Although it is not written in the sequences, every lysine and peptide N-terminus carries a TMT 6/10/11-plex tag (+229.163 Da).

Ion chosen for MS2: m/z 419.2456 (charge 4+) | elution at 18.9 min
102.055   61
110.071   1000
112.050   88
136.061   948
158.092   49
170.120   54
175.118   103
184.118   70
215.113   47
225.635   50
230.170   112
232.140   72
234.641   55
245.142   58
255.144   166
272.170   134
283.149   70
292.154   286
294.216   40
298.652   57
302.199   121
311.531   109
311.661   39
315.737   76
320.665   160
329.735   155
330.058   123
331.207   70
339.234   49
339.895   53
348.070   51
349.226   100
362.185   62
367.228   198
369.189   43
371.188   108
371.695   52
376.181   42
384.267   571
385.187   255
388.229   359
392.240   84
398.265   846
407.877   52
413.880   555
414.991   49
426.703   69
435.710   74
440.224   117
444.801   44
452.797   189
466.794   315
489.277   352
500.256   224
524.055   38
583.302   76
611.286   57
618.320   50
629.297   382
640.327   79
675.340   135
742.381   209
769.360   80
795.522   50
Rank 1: KAHHLENNPR
Confidence: 0.90
Calculated mass: 1672.9527 Da
Precursor error: +0.3 ppm
Cleavages seen: 8 of 9
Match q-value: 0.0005
Order not shown by the fragments: none
Assignments:
175.118: y1
272.170: y2
500.256: y4
629.297: y5
742.381: y6
371.695: y6^2
440.224: y7^2
294.216: b1^2
329.735: b2^2
795.522: b3
398.265: b3^2
466.794: b4^2
311.531: b4^3
349.226: b5^3
392.240: b6^3
158.092: y1-NH3
255.144: y2-NH3
369.189: y3-NH3
611.286: y5-H2O
414.991: prec-NH3^4
102.055: E immonium
110.071: H immonium
230.170: intact tag
Probable co-eluting peptide: HTDGETGVGR (3+, m/z 419.88): y2 232.140, y3 331.207, y4 388.229, y5 489.277, b3 583.302, y6 618.320, b4 640.327, y7 675.340, b5 769.360

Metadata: Proteins were subjected to digestion with trypsin. How were the ions fragmented? By HCD.